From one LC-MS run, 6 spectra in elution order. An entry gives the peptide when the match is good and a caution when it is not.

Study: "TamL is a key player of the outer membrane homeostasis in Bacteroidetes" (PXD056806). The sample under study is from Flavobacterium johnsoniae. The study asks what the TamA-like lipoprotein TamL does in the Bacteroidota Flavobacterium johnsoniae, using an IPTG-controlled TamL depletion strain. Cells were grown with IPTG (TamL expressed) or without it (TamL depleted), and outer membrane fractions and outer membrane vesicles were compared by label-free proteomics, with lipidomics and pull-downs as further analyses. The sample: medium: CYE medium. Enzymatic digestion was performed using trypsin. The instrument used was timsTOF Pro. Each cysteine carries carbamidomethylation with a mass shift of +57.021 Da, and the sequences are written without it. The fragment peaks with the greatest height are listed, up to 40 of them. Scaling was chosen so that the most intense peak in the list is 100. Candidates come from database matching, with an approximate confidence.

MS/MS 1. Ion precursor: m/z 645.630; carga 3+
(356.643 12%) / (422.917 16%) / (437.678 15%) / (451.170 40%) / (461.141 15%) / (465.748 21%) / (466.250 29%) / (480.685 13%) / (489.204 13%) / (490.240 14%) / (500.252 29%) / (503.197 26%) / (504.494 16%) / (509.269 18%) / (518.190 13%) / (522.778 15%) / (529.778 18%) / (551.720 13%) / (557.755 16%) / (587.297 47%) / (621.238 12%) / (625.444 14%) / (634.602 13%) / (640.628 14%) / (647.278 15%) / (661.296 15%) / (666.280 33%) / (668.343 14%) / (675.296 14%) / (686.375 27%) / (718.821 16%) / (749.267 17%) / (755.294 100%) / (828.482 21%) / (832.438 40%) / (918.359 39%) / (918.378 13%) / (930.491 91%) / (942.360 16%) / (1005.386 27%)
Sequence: THENSAN(+0.98)YSPFVPVDEK
Match probability: 60%
Not ruled out: THEN(+0.98)SANYSPFVPVDEK 25%; none of these 15%
The doubt is over which residue is modified.
Annotation, assuming the first: {"451.170": "b8-NH3++", "465.748": "y8++", "500.252": "y9-H2O++", "503.197": "b9++", "509.269": "y9++", "551.720": "b10++", "587.297": "y5", "666.280": "b12-NH3++", "686.375": "y6", "718.821": "y13-NH3++", "755.294": "b7", "918.359": "b8", "930.491": "y8", "1005.386": "b9"}

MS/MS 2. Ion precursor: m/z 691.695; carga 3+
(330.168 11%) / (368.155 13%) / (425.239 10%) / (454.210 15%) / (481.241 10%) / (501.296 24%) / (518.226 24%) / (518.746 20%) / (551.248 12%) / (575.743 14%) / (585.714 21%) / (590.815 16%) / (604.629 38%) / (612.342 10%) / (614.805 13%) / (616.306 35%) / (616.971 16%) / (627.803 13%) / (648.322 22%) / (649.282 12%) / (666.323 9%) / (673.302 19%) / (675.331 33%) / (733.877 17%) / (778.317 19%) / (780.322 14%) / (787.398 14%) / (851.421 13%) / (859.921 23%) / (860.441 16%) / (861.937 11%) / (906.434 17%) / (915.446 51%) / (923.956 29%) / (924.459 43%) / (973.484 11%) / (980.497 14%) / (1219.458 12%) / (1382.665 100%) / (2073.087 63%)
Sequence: IIQQEISLIEKENSEN(+0.98)GK
Match probability: 75%
Not ruled out: IIQQEISLIEKEN(+0.98)SENGK 15%
The doubt is over which residue is modified.
Annotation, assuming the first: {"330.168": "EIS internal", "518.226": "y9++", "612.342": "b5", "616.306": "y16+++", "649.282": "y6", "666.323": "y12-NH3++", "778.317": "y7", "787.398": "y14-NH3++", "851.421": "y15-NH3++", "859.921": "y15++", "906.434": "y8", "915.446": "y16-NH3++", "923.956": "y16++", "924.459": "y16++ isotope", "980.497": "y17++"}

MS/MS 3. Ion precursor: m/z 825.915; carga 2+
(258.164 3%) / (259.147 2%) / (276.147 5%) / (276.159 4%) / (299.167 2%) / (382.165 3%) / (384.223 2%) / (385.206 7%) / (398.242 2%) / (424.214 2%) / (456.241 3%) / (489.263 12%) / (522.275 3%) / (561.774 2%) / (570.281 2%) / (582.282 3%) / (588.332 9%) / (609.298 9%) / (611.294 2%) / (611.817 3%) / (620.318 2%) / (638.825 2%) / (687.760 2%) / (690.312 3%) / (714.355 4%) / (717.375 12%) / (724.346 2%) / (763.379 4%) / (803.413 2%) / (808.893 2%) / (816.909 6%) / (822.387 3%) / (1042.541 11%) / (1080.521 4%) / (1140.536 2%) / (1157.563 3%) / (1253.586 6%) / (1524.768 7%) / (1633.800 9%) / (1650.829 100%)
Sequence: GAVGIND(-18.01)PDIEVNVEK
Match probability: 30%
Not ruled out: none of these 70%
Annotation: {"276.159": "y2", "384.223": "VGIN internal", "398.242": "b5", "456.241": "IEVN internal", "489.263": "y4", "561.774": "y10-NH3++", "570.281": "y10++", "588.332": "y5", "609.298": "b7", "717.375": "y6", "816.909": "parent-H2O++", "1042.541": "y9", "1253.586": "y11", "1650.829": "parent"}

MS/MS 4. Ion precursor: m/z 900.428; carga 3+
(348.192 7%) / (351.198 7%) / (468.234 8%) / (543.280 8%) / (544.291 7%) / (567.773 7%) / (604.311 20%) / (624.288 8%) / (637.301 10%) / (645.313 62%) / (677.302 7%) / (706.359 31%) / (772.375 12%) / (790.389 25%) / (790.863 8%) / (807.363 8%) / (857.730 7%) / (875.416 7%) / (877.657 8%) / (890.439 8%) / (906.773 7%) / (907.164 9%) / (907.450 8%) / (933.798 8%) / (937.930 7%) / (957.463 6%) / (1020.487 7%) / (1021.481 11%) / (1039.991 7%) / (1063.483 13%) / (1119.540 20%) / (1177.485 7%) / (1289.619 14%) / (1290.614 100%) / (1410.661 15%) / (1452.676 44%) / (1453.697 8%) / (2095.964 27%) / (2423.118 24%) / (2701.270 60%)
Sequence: LYAQQWTEVQYPQETQYDLT(-18.01)GR
Match probability: 60%
Not ruled out: LYAQQWTEVQYPQETQYD(-18.01)LTGR 25%; none of these 15%
The doubt is over which residue is modified.
Annotation, assuming the first: {"348.192": "b3", "468.234": "y8++", "543.280": "y5", "604.311": "b5", "645.313": "y11++", "706.359": "y6", "772.375": "b6-H2O", "790.389": "b6", "790.863": "y13++", "1020.487": "b8", "1039.991": "y17-NH3++", "1119.540": "b9", "1289.619": "y11", "1410.661": "b11", "1452.676": "y12", "2095.964": "y17", "2423.118": "y20"}

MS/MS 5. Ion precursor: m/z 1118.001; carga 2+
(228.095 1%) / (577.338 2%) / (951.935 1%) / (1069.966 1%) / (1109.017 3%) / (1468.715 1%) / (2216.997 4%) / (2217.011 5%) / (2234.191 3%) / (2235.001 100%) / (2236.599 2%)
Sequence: TSSGSGSGFFDQ(+0.98)HFSQPFSVK
Match probability: 25%
Not ruled out: TSSGSGSGFFDQHFSQ(+0.98)PFSVK 25%; none of these 50%
The doubt is over which residue is modified.
Annotation, assuming the first: {"577.338": "y5", "951.935": "y17++", "1109.017": "parent-H2O++", "2235.001": "parent"}

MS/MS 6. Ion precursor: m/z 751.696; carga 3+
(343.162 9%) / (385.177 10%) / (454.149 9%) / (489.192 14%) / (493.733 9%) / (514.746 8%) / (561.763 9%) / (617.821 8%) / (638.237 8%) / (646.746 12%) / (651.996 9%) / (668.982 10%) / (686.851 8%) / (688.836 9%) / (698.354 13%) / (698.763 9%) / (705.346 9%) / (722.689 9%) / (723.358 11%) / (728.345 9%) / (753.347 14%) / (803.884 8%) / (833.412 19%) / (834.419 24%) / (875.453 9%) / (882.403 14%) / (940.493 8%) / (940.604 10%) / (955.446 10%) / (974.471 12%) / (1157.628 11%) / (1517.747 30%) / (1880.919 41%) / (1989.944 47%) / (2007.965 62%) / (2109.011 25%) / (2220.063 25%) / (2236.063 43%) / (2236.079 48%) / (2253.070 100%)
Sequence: SGTQDVFFHIFNYLHQN(+0.98)GK
Match probability: 55%
Not ruled out: SGTQDVFFHIFNYLHQ(+0.98)NGK 10%; SGTQDVFFHIFN(+0.98)YLHQNGK 10%; none of these 25%
The doubt is over which residue is modified.
Annotation, assuming the first: {"343.162": "QDV internal", "489.192": "b5", "617.821": "y10++", "722.689": "y18+++", "833.412": "y13++", "882.403": "b8", "974.471": "y8", "1989.944": "y16-H2O", "2007.965": "y16", "2109.011": "y17", "2253.070": "parent"}